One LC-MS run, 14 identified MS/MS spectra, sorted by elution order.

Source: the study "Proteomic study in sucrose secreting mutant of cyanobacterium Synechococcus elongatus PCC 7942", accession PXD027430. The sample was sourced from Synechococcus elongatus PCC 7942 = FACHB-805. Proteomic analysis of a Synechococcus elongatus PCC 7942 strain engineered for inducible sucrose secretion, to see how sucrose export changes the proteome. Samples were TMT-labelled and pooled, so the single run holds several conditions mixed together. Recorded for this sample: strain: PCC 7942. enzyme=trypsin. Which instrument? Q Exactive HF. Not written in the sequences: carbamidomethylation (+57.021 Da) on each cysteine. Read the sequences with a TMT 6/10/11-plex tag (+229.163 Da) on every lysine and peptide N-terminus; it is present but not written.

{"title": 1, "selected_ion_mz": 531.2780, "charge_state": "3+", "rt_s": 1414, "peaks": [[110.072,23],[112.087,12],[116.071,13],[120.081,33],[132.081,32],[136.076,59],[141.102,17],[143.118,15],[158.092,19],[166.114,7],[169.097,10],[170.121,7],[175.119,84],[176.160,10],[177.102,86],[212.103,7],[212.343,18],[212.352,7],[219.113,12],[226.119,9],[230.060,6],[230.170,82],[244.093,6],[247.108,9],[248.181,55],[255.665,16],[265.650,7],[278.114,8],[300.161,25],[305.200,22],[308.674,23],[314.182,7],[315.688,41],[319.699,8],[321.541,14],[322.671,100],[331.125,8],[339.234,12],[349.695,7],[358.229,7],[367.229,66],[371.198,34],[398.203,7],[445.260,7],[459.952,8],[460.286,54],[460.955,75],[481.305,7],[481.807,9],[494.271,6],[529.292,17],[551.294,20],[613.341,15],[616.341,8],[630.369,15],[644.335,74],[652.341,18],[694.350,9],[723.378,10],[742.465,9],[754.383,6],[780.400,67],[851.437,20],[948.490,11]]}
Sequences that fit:
#1 HYNPAGATGYGVR - 99%
Mass error: +1.0 ppm; Backbone bonds with an ion: 10 of 12; Measured neutral mass: 1590.812 Da; Order not shown by the fragments: Y10-V12
Fragment assignments: y1 175.119, y4 494.271, y5 551.294, y6 652.341, y7 723.378, y8 780.400, y9 851.437, y10 948.490, b1 367.229, b2++ 265.650, b3 644.335, b3++ 322.671, b4++ 371.198, y1-NH3 158.092, y3-NH3 314.182, b5-NH3++ 398.203, a1 339.234, a3 616.341, PA-CO internal 141.102, PA internal 169.097, NP internal 212.103, PAG internal 226.119, YN internal 278.114, Imm-H 110.072, Imm-R-NH3 112.087, Imm-Y 136.076, intact tag 230.170

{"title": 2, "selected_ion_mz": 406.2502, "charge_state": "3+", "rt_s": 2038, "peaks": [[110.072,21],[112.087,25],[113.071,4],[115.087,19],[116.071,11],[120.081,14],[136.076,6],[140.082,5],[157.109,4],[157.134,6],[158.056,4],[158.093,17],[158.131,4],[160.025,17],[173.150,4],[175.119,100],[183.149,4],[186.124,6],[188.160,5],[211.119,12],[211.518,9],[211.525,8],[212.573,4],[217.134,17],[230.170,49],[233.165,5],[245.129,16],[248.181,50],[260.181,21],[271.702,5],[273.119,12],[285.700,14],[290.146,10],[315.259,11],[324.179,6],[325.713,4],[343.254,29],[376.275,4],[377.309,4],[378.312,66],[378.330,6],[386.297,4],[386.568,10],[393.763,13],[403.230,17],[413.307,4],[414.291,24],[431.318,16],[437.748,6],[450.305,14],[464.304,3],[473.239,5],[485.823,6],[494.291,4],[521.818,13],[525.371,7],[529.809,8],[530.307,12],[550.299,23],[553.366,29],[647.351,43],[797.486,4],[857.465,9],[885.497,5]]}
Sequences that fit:
#1 LARPFIDR - 99%
Mass error: -0.3 ppm; Backbone bonds with an ion: 7 of 7; Measured neutral mass: 1215.729 Da; Order not shown by the fragments: none
Fragment assignments: y1 175.119, y2 290.146, y3 403.230, y4 550.299, y5 647.351, y5++ 324.179, y7++ 437.748, b1 343.254, b2 414.291, b3++ 285.700, b6++ 464.304, b7++ 521.818, y1-H2O 157.109, y1-NH3 158.093, y2-NH3 273.119, y7-NH3 857.465, b3-NH3 553.366, b4-NH3++ 325.713, b5-NH3 797.486, a1 315.259, a2 386.297, PF-CO internal 217.134, PF internal 245.129, PFID internal 473.239, Imm-R-NH3 112.087, Imm-F 120.081, intact tag 230.170

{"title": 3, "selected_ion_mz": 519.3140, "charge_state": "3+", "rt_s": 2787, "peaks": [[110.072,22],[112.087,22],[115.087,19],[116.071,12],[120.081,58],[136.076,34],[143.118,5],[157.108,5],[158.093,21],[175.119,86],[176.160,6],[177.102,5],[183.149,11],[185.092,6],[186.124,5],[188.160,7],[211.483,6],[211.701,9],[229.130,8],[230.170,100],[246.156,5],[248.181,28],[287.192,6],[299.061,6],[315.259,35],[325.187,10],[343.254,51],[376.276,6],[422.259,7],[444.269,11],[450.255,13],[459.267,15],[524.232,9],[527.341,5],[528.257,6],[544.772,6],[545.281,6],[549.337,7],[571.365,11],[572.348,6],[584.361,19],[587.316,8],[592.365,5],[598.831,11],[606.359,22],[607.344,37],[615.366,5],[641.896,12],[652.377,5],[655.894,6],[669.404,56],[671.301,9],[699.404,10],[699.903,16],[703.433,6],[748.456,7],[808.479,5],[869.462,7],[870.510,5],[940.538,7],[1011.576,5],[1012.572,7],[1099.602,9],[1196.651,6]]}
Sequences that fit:
#1 IPSGFRPINVAR - 99%
Mass error: +0.3 ppm; Backbone bonds with an ion: 9 of 11; Organism: Synechococcus sp.; Measured neutral mass: 1554.920 Da; Order not shown by the fragments: P2-S3, F5-R6
Fragment assignments: y1 175.119, y2 246.156, y4 459.267, y5 572.348, y6 669.404, y11++ 607.344, b1 343.254, b3 527.341, b4 584.361, b6++ 444.269, b8++ 549.337, b9++ 606.359, b10++ 655.894, y1-H2O 157.108, y1-NH3 158.093, y2-NH3 229.130, y6-NH3 652.377, y7-NH3 808.479, y9-NH3 1012.572, y10-NH3 1099.602, y11-NH3 1196.651, y11-NH3++ 598.831, b6-NH3 870.510, a1 315.259, PS internal 185.092, PIN internal 325.187, PSGFR internal 545.281, Imm-R-NH3 112.087, Imm-F 120.081, intact tag 230.170

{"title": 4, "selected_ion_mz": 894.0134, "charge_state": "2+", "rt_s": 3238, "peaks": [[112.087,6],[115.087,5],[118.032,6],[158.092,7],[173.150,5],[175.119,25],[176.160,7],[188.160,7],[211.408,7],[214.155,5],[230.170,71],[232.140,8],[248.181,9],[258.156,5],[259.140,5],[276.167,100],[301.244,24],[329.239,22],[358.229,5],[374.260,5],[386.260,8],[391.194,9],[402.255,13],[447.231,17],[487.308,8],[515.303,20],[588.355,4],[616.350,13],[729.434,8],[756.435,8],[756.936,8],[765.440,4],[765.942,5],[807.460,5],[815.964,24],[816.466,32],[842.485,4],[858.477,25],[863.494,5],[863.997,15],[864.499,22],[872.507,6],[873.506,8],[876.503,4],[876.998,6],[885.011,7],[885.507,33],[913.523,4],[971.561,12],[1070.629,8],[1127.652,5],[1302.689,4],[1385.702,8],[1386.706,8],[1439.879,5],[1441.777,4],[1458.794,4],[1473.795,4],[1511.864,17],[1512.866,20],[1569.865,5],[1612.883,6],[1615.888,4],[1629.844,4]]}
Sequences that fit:
#1 VGETIEIVGLRDTR - 99%
Mass error: -1.6 ppm; Backbone bonds with an ion: 12 of 13; Organism: Synechococcus elongatus; Measured neutral mass: 1786.012 Da; Order not shown by the fragments: L10-R11
Fragment assignments: y1 175.119, y2 276.167, y3 391.194, y7 816.466, y13 1458.794, b1 329.239, b2 386.260, b3 515.303, b4 616.350, b5 729.434, b6 858.477, b7 971.561, b8 1070.629, b9 1127.652, b12 1511.864, b12++ 756.435, y1-NH3 158.092, y2-H2O 258.156, y2-NH3 259.140, y13-NH3 1441.777, a1 301.244, a3 487.308, a4 588.355, prec-H2O++ 885.011, prec-NH3++ 885.507, Imm-R-NH3 112.087, intact tag 230.170, b12++ isotope 756.936, b12 isotope 1512.866

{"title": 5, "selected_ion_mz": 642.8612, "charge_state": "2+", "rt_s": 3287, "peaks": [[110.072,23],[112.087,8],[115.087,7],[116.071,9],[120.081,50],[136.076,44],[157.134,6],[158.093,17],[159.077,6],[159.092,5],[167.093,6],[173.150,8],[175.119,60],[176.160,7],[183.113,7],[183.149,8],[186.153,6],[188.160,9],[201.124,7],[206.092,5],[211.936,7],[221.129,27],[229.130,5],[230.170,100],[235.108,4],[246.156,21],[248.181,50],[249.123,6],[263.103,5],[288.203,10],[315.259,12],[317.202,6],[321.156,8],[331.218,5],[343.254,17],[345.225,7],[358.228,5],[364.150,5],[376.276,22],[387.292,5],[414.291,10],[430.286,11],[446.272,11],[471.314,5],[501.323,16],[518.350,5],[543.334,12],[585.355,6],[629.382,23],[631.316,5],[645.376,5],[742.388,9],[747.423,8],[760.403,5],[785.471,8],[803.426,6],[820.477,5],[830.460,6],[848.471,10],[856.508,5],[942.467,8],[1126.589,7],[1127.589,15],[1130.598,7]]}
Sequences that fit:
#1 LAEFGTVYR - 99%
Mass error: +0.1 ppm; Backbone bonds with an ion: 6 of 8; Measured neutral mass: 1283.708 Da; Order not shown by the fragments: F4-G5, V7-Y8
Fragment assignments: y1 175.119, y6 742.388, y8 942.467, b1 343.254, b2 414.291, b3 543.334, b5 747.423, b6 848.471, y1-NH3 158.093, y2-NH3 321.156, b6-H2O 830.460, a1 315.259, a6 820.477, Imm-R-NH3 112.087, Imm-F 120.081, Imm-Y 136.076, intact tag 230.170

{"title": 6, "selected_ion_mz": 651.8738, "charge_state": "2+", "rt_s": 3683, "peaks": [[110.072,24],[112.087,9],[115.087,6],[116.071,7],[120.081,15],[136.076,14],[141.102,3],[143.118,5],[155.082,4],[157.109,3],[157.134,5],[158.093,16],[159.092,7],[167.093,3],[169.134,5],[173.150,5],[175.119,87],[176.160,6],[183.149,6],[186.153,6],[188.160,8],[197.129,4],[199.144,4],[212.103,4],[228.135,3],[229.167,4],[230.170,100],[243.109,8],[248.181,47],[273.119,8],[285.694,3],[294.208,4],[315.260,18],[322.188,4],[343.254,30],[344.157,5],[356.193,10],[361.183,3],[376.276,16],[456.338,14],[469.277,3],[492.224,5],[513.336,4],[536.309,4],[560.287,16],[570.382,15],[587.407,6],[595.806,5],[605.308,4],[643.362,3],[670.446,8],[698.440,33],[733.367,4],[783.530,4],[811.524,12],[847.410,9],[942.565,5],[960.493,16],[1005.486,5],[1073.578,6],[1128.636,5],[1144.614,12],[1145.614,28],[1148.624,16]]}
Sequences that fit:
#1 LLNQIMADR - 99%
Mass error: +0.2 ppm; Backbone bonds with an ion: 7 of 8; Organism: Synechococcus elongatus; Measured neutral mass: 1301.733 Da; Order not shown by the fragments: A7-D8
Fragment assignments: y1 175.119, y3 361.183, y4 492.224, y5 605.308, y6 733.367, y7 847.410, y8 960.493, b1 343.254, b2 456.338, b3 570.382, b4 698.440, b5 811.524, b6 942.565, b8 1128.636, y1-H2O 157.109, y1-NH3 158.093, y2-NH3 273.119, y3-NH3 344.157, a1 315.260, a4 670.446, a5 783.530, prec-NH3++ 643.362, LNQ internal 356.193, LNQI internal 469.277, Imm-R-NH3 112.087, intact tag 230.170

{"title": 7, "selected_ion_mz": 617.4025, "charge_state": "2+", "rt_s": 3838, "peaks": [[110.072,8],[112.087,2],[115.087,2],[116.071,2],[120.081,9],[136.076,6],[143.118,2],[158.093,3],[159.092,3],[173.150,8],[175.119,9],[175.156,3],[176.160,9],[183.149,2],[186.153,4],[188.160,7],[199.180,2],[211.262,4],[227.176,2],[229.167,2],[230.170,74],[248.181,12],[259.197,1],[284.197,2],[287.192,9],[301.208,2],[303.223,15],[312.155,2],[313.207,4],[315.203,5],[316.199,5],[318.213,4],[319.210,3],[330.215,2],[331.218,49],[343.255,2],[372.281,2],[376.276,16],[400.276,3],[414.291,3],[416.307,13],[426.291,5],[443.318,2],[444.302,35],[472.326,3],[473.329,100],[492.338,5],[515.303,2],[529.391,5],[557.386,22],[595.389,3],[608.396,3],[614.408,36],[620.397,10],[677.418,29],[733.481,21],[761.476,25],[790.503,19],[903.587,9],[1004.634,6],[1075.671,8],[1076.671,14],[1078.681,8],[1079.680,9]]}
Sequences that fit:
#1 TILGFPK - 99%
Mass error: +0.5 ppm; Backbone bonds with an ion: 6 of 6; Organism: Synechococcus elongatus; Measured neutral mass: 1232.790 Da; Order not shown by the fragments: none
Fragment assignments: y1 376.276, y2 473.329, y3 620.397, y4 677.418, y5 790.503, y6 903.587, b1 331.218, b2 444.302, b3 557.386, b4 614.408, b5 761.476, b2-H2O 426.291, a1 303.223, a2 416.307, a3 529.391, a5 733.481, prec-H2O++ 608.396, IL-CO internal 199.180, IL internal 227.176, ILG internal 284.197, Imm-F 120.081, intact tag 230.170

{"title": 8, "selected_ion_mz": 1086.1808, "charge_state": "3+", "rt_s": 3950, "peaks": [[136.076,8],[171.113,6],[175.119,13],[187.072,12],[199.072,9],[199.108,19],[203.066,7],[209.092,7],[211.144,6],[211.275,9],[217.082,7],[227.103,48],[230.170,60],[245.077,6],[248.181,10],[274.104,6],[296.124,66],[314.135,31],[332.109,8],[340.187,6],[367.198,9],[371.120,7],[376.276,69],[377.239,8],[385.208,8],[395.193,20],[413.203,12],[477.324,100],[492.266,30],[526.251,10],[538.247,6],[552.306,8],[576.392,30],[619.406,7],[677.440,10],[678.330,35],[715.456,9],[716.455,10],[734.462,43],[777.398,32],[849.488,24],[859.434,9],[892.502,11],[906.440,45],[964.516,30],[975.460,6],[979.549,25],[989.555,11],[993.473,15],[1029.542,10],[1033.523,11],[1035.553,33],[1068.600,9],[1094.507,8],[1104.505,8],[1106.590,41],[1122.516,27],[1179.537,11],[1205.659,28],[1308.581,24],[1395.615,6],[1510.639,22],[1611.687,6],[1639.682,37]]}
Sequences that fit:
#1 FDGEVESEGESDEPESVVAADDGTVTK - 99%
Mass error: +0.3 ppm; Backbone bonds with an ion: 22 of 26; Measured neutral mass: 3255.521 Da; Order not shown by the fragments: G3-E4, P14-V17
Fragment assignments: y1 376.276, y2 477.324, y3 576.392, y4 677.440, y5 734.462, y6 849.488, y7 964.516, y8 1035.553, y9 1106.590, y10 1205.659, b1 377.239, b2 492.266, b4 678.330, b5 777.398, b6 906.440, b7 993.473, b8 1122.516, b9 1179.537, b10 1308.581, b11 1395.615, b12 1510.639, b13 1639.682, y5-H2O 716.455, b7-H2O 975.460, b8-H2O 1104.505, a13 1611.687, VA internal 171.113, GE internal 187.072, ES-H2O internal 199.072, EP-CO internal 199.108, SD internal 203.066, EP-H2O internal 209.092, ES internal 217.082, EP internal 227.103, DE internal 245.077, SEG internal 274.104, PES-H2O internal 296.124, PES internal 314.135, ESD internal 332.109, PESV internal 413.203, intact tag 230.170

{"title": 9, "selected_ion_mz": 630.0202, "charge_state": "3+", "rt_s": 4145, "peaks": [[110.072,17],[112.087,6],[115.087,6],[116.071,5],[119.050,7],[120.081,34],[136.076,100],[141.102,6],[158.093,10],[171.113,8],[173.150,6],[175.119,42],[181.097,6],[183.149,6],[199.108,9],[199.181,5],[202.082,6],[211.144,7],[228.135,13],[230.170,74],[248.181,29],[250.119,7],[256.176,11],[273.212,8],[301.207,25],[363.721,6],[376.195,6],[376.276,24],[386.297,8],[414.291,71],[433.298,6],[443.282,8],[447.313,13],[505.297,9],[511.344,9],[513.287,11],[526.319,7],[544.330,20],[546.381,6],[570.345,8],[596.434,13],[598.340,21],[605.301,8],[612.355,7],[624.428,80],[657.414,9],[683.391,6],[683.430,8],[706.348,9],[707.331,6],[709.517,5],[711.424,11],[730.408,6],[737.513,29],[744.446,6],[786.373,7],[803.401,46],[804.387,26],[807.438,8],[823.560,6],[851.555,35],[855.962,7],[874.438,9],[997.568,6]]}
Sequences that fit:
#1 ALPLLNYAPTTQNSR - 99%
Mass error: -1.6 ppm; Backbone bonds with an ion: 12 of 14; Organism: Synechococcus elongatus; Measured neutral mass: 1887.039 Da; Order not shown by the fragments: T11-Q12, N13-S14
Fragment assignments: y1 175.119, y3 376.195, y5 605.301, y6 706.348, y7 803.401, y8 874.438, b1 301.207, b2 414.291, b3 511.344, b4 624.428, b5 737.513, b6 851.555, y1-NH3 158.093, y7-NH3 786.373, a1 273.212, a2 386.297, a4 596.434, a5 709.517, a6 823.560, PT-CO internal 171.113, PT-H2O internal 181.097, LP-CO internal 183.149, PT internal 199.108, NS internal 202.082, LP internal 211.144, LN internal 228.135, Imm-R-NH3 112.087, Imm-Y 136.076, intact tag 230.170

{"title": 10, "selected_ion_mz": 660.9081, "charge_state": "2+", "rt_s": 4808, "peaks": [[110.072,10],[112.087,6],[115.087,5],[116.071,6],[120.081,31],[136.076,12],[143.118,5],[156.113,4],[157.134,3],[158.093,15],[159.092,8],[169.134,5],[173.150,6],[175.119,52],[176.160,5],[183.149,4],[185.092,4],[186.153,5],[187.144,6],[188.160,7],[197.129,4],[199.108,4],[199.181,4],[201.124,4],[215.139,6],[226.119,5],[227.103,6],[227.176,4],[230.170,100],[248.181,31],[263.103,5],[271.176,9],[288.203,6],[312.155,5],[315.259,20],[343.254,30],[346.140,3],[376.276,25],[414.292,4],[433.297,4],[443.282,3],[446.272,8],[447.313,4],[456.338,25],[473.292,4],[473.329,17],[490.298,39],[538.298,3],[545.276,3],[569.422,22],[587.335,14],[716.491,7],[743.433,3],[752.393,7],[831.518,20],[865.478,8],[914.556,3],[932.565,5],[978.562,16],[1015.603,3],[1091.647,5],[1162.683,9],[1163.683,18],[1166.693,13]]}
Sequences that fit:
#1 ILIFDTTLR - 99%
Mass error: +0.1 ppm; Backbone bonds with an ion: 8 of 8; Measured neutral mass: 1319.802 Da; Order not shown by the fragments: none
Fragment assignments: y1 175.119, y2 288.203, y4 490.298, y6 752.393, y7 865.478, y8 978.562, b1 343.254, b2 456.338, b3 569.422, b4 716.491, b5 831.518, b6 932.565, y1-NH3 158.093, y2-NH3 271.176, b6-H2O 914.556, b7-H2O 1015.603, a1 315.259, TL-CO internal 187.144, TL-H2O internal 197.129, LI-CO internal 199.181, TL internal 215.139, LI internal 227.176, FD internal 263.103, Imm-R-NH3 112.087, Imm-F 120.081, intact tag 230.170

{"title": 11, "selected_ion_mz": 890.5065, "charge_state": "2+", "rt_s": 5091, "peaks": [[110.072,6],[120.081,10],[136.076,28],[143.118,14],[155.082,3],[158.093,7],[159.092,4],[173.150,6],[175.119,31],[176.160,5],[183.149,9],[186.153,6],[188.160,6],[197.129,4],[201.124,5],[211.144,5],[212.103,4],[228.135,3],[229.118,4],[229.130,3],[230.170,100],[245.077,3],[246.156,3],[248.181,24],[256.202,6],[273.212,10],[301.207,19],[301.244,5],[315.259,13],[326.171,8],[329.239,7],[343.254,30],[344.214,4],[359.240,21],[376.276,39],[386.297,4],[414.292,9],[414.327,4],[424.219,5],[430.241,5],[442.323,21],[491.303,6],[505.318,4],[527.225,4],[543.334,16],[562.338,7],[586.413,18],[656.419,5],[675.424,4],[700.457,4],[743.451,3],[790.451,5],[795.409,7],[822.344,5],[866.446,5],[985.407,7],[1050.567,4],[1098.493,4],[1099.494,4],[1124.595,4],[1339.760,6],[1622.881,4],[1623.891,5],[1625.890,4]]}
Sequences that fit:
#1 ALEISSYSLIDLAR - 99%
Mass error: +0.2 ppm; Backbone bonds with an ion: 8 of 13; Measured neutral mass: 1778.998 Da; Order not shown by the fragments: S6-D11
Fragment assignments: y1 175.119, y2 246.156, y3 359.240, y10 1124.595, b1 301.207, b2 414.292, b3 543.334, b4 656.419, b5 743.451, y1-NH3 158.093, y2-NH3 229.130, a1 273.212, a2 386.297, Imm-Y 136.076, intact tag 230.170

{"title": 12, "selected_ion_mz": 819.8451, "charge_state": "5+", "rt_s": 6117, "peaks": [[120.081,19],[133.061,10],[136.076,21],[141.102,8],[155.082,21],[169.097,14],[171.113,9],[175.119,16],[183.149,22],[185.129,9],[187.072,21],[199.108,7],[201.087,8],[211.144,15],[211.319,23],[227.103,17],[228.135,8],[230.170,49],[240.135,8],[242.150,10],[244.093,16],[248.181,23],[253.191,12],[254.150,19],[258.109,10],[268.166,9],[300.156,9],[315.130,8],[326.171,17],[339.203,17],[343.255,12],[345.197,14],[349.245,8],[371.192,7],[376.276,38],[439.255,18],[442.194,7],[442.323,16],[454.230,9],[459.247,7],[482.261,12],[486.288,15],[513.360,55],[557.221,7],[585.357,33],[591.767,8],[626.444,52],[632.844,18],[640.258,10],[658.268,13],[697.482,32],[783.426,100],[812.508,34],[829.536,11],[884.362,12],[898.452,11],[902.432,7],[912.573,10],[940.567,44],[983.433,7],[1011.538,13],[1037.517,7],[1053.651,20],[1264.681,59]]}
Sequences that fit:
#1 IVAIADQLPAASDDTPEVQAEGLALLPGVIDPQVHFR - 90%
Mass error: +0.0 ppm; Backbone bonds with an ion: 14 of 36; Organism: Synechococcus elongatus; Measured neutral mass: 4094.189 Da; Order not shown by the fragments: P9-L26, P27-V29, P32-V34, H35-F36
Fragment assignments: y1 175.119, y3 459.247, y6 783.426, y7 898.452, y7+++ 300.156, y8 1011.538, y11 1264.681, y11++ 632.844, b1 343.255, b2 442.323, b3 513.360, b4 626.444, b5 697.482, b6 812.508, b7 940.567, b8 1053.651, a7 912.573, PA-CO internal 141.102, PG internal 155.082, PA internal 169.097, VA internal 171.113, LP-CO internal 183.149, AI internal 185.129, AD internal 187.072, TP internal 199.108, AE internal 201.087, LP internal 211.144, PE internal 227.103, VQ internal 228.135, PAA internal 240.135, QL internal 242.150, DQ internal 244.093, PGV internal 254.150, AEG internal 258.109, LPG internal 268.166, ADQ internal 315.130, PEV internal 326.171, QLP internal 339.203, AIAD internal 371.192, PAASD internal 442.194, DQLP internal 454.230, PGVID internal 482.261, PAASDD internal 557.221, Imm-F 120.081, intact tag 230.170

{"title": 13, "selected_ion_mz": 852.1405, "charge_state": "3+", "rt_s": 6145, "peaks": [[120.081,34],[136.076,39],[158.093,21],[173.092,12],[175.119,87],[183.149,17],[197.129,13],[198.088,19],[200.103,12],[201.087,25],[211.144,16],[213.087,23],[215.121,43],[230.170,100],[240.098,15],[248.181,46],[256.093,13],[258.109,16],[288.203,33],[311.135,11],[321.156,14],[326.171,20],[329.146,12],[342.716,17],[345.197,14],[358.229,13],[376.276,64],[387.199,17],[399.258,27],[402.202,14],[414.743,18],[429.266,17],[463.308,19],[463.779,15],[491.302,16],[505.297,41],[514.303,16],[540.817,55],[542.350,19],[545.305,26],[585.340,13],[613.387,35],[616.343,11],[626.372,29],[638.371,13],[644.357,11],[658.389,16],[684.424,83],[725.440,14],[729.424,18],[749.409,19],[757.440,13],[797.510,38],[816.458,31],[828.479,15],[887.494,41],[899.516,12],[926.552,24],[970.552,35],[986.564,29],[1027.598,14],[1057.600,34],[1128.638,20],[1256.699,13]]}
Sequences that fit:
#1 QAIAALETAAEQAAVASAIGAEIR - 99%
Mass error: +1.2 ppm; Backbone bonds with an ion: 19 of 23; Organism: Synechococcus elongatus; Measured neutral mass: 2553.400 Da; Order not shown by the fragments: A9-E11, G20-E22
Fragment assignments: y1 175.119, y2 288.203, y5 545.305, y6 658.389, y7 729.424, y8 816.458, y9 887.494, y10 986.564, y11 1057.600, y12 1128.638, y13 1256.699, b1 358.229, b2 429.266, b3 542.350, b4 613.387, b5 684.424, b6 797.510, b7 926.552, b8 1027.598, y1-NH3 158.093, GAE-H2O internal 240.098, GAE internal 258.109, AEQ-H2O internal 311.135, AEQ internal 329.146, intact tag 230.170

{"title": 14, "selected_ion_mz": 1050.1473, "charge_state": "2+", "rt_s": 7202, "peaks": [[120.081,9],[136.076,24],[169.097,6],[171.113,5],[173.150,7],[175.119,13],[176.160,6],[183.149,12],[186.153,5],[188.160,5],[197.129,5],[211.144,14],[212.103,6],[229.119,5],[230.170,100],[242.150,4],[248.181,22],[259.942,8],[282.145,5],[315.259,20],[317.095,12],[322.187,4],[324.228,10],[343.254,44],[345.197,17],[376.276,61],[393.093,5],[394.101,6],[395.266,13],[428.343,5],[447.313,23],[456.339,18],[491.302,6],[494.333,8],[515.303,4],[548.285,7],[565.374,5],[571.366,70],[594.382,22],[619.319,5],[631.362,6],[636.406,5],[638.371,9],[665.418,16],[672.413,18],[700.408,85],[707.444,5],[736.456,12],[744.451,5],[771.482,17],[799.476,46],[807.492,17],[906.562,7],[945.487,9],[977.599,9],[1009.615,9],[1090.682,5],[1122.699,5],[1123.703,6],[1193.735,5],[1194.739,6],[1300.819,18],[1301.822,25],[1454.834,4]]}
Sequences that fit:
#1 LIDEVPILAVAAAFAK - 99%
Mass error: -0.3 ppm; Backbone bonds with an ion: 14 of 15; Organism: Synechococcus elongatus; Measured neutral mass: 2098.280 Da; Order not shown by the fragments: P6-I7
Fragment assignments: y1 376.276, y2 447.313, y3 594.382, y4 665.418, y5 736.456, y6 807.492, y7 906.562, y8 977.599, y9 1090.682, y11 1300.819, b1 343.254, b2 456.339, b3 571.366, b4 700.408, b5 799.476, b7 1009.615, b8 1122.699, b9 1193.735, a1 315.259, a2 428.343, a4 672.413, a5 771.482, AV internal 171.113, PI-CO internal 183.149, VP internal 197.129, PI internal 211.144, ID internal 229.119, AVA internal 242.150, PIL internal 324.228, PILA internal 395.266, PILAV internal 494.333, PILAVA internal 565.374, Imm-F 120.081, intact tag 230.170, b8 isotope 1123.703, b9 isotope 1194.739, y11 isotope 1301.822